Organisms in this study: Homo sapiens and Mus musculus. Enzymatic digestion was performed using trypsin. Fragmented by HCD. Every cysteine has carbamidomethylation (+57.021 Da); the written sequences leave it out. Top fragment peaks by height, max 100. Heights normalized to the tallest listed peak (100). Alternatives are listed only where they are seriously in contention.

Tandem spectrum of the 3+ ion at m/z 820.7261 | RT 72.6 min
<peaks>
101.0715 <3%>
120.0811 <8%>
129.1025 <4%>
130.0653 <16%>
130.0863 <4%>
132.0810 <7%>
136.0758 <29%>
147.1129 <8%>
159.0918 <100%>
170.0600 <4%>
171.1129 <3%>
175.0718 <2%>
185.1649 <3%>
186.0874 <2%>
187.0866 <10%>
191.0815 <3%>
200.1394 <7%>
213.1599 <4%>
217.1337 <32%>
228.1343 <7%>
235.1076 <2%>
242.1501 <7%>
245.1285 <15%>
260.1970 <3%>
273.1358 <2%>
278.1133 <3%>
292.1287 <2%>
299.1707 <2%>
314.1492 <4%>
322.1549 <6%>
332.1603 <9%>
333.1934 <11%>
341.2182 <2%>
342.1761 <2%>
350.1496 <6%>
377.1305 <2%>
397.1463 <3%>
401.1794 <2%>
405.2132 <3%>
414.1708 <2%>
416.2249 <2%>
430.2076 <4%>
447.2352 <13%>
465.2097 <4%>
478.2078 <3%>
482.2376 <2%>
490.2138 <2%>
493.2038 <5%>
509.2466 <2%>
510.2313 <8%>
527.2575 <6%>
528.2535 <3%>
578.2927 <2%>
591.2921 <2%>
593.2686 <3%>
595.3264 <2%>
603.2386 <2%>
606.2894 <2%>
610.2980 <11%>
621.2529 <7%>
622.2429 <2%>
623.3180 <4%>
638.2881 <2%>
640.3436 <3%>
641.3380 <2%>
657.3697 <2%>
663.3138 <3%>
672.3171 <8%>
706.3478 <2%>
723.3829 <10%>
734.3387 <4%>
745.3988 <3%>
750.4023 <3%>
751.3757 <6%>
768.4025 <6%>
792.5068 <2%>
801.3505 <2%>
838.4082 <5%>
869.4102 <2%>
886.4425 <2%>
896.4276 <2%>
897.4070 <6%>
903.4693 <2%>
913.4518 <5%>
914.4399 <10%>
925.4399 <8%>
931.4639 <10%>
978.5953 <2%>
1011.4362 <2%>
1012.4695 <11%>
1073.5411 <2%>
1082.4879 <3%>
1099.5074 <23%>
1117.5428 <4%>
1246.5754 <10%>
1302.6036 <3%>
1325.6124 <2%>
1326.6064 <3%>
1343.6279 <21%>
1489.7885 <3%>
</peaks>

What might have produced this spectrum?
LGGNGQLQYWPFSSSDLYNWK
Reliability: 0.99
Competing matches: n/a

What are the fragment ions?
101.0715: imm Q, 120.0811: imm F, 129.1025: y1-H2O, 130.0863: y1-NH3, 136.0758: imm Y, 147.1129: y1, 159.0918: imm W, 171.1129: b2, 175.0718: SS internal, 186.0874: GQ internal, 200.1394: a3, 217.1337: PF-CO internal, 228.1343: b3, 235.1076: FS internal, 242.1501: QL internal, 245.1285: PF internal, 278.1133: YN internal, 292.1287: QY internal, 299.1707: GQL internal, 314.1492: PFS-H2O internal, 322.1549: YW-CO internal, 332.1603: PFS internal, 333.1934: y2, 342.1761: b4, 350.1496: YW internal, 377.1305: SSSD internal, 405.2132: LQY internal, 430.2076: y3-NH3, 447.2352: y3, 478.2078: QYW internal, 509.2466: b6-H2O, 510.2313: b6-NH3, 527.2575: b6, 591.2921: LQYW internal, 593.2686: y4-NH3, 610.2980: y4, 621.2529: PFSSSD internal, 623.3180: b7-NH3, 640.3436: b7, 663.3138: y11-H2O 2+, 672.3171: y11 2+, 723.3829: y5, 751.3757: b8-NH3, 768.4025: b8, 838.4082: y6, 903.4693: a9, 913.4518: b9-H2O, 914.4399: b9-NH3, 925.4399: y7, 931.4639: b9, 1012.4695: y8, 1082.4879: y9-NH3, 1099.5074: y9, 1117.5428: b10, 1246.5754: y10, 1325.6124: y11-H2O, 1326.6064: y11-NH3, 1343.6279: y11

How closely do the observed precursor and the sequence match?
The calculated m/z comes out at 820.7255, for an error of +0.8 ppm.

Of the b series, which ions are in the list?
b2, b3, b4, b6, b7, b8, b9 and b10.

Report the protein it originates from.
Gag-Pol polyprotein (A0A240FAT1, Mus musculus), residues 218 to 238 (shared; other genes: 10).

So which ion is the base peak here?
That peak, m/z 159.0918, is imm W: the immonium ion of tryptophan.